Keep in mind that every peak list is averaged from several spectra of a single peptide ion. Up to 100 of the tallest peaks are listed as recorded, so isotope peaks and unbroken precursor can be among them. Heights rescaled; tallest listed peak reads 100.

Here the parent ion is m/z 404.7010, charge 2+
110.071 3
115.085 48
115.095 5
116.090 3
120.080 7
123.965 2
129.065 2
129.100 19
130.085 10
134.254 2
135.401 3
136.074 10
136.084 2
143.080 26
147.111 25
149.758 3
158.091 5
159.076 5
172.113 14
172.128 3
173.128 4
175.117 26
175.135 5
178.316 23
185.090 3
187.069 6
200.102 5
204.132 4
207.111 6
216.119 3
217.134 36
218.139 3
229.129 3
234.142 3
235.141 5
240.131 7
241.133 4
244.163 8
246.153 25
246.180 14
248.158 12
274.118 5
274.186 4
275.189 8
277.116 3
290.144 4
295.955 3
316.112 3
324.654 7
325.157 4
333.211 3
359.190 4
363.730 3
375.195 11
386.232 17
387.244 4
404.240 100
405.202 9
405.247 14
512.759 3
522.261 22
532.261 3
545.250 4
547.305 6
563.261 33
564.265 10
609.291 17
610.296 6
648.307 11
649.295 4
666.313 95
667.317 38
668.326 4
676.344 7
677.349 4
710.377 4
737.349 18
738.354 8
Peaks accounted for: 666.31 [y6] | 115.09 [a2] | 667.32 [y6 isotope] | 175.12 [y1] | 143.08 [b2] | 246.15 [y2] | 522.26 [y4] | 737.35 [y7] | 609.29 [y5] | 375.20 [y3] | 648.31 [y6-H2O] | 738.35 [y7 isotope] | 324.65 [y6-H2O^2+] | 120.08 [imm F] | 610.30 [y5 isotope] | 200.10 [b3] | 158.09 [y1-NH3] | 668.33 [y6 2nd isotope] | 325.16 [y6-H2O^2+ isotope] | 277.12 [int(FE)] | 229.13 [y2-NH3] | 116.09 [a2 isotope] | 129.07 [int(AG)]
Peptide: AAGSFEAR
Confidence in the match: 0.99
Modifications: none
Chemical formula: C34H53N11O12
Intensity explained: 43%
Bonds covered: 7 of 7
Protein: D-3-phosphoglycerate dehydrogenase (serA, P0A9T0)
Location: 143-150
Taxon: Escherichia coli
Stretches of unproven order: none

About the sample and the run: This sample is of Escherichia coli origin. Method used for fragmentation: HCD.